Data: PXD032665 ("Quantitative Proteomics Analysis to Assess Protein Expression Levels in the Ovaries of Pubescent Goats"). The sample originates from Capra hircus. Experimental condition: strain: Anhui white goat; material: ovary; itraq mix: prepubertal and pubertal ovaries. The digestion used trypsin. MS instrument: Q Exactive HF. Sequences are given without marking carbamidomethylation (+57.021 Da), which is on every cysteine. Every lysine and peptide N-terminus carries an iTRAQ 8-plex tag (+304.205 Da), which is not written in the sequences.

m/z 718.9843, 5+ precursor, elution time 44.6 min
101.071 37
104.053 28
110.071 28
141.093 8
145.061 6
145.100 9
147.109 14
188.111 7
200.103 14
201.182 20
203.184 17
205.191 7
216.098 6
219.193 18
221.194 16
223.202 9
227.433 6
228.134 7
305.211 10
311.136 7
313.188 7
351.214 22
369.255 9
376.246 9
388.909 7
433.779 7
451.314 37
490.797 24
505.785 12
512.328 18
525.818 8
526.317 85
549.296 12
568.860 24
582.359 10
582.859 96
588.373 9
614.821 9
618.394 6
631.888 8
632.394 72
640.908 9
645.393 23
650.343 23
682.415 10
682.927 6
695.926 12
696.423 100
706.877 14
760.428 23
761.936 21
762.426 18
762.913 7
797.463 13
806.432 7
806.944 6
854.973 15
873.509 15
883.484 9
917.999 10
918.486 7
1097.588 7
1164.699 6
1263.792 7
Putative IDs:
1. KENALVQMADGSQAQLAMSHLNGHK (prob. 90%)
PTMs: only the fixed ones; Chemical formula: C132[13C]21H256N45[15N]3O46S2; Error: -10.4 ppm; Bonds covered: 14 of 24; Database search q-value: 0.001
Fragment annotation:
101.071 37 Imm-Q
104.053 28 Imm-M
110.071 28 Imm-H
141.093 8 unassigned
145.061 6 int GS
145.100 9 unassigned
147.109 14 unassigned
188.111 7 unassigned
200.103 14 int QA
201.182 20 unassigned
203.184 17 unassigned
205.191 7 unassigned
216.098 6 int SQ
219.193 18 unassigned
221.194 16 unassigned
223.202 9 unassigned
227.433 6 unassigned
228.134 7 int VQ
305.211 10 intact tag
311.136 7 unassigned
313.188 7 unassigned
351.214 22 unassigned
369.255 9 b1++
376.246 9 unassigned
388.909 7 unassigned
433.779 7 b2++
451.314 37 y1
490.797 24 b3++
505.785 12 unassigned
512.328 18 unassigned
525.818 8 unassigned
526.317 85 b4++
549.296 12 unassigned
568.860 24 unassigned
582.359 10 unassigned
582.859 96 b5++
588.373 9 y2
614.821 9 unassigned
618.394 6 unassigned
631.888 8 unassigned
632.394 72 b6++
640.908 9 unassigned
645.393 23 y3
650.343 23 unassigned
682.415 10 unassigned
682.927 6 unassigned
695.926 12 unassigned
696.423 100 b7++
706.877 14 unassigned
760.428 23 unassigned
761.936 21 b8++
762.426 18 unassigned
762.913 7 unassigned
797.463 13 b9++
806.432 7 unassigned
806.944 6 unassigned
854.973 15 b10++
873.509 15 unassigned
883.484 9 b11++
917.999 10 b12-H2O++
918.486 7 b12-NH3++
1097.588 7 unassigned
1164.699 6 b5
1263.792 7 b6